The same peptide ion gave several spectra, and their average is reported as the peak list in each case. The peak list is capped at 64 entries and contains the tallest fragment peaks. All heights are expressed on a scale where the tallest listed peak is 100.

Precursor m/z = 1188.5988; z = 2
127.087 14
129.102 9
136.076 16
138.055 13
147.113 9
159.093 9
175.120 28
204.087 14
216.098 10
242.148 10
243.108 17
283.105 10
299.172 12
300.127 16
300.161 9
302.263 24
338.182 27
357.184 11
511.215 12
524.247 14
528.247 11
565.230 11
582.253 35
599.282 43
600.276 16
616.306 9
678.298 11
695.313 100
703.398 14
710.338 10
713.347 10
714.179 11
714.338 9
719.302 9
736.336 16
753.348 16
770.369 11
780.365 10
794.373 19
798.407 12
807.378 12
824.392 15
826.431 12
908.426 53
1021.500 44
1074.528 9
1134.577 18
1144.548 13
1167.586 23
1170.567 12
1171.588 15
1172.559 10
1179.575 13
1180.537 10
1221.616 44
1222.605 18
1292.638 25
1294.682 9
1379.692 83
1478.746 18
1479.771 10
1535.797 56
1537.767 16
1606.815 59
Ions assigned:
175.12 y1
338.18 y2
524.25 y4
695.31 y6
794.37 y7
908.43 y8
1021.50 y9
1134.58 y10
1221.62 y11
1292.64 y12
1379.69 y13
1478.75 y14
1535.80 y15
1606.82 y16
300.16 b3
528.25 b5
599.28 b6
770.37 b7
678.30 y6-NH3
511.22 b5-NH3
582.25 b6-NH3
753.35 b7-NH3
824.39 b8-NH3
1179.58 precursor-H2O++
299.17 int. AIN
300.13 int. NNA
357.18 int. NAK(carb)
136.08 immonium Y
600.28 b6 isotope
1222.61 y11 isotope
1479.77 y14 isotope
Best candidate: DAINNAK(carb)AGVSASIINVGNGEYR, 99%
PTMs: carbamylation on K7
Elemental formula: C99H162N32O36
Monoisotopic mass: 2375.1830 Da
Share of listed intensity explained: 68%
Species: Escherichia coli
Stretches of unproven order: D1-I3, G18-N19, G20-E21

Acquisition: Taxon: Escherichia coli. Fragmentation = HCD.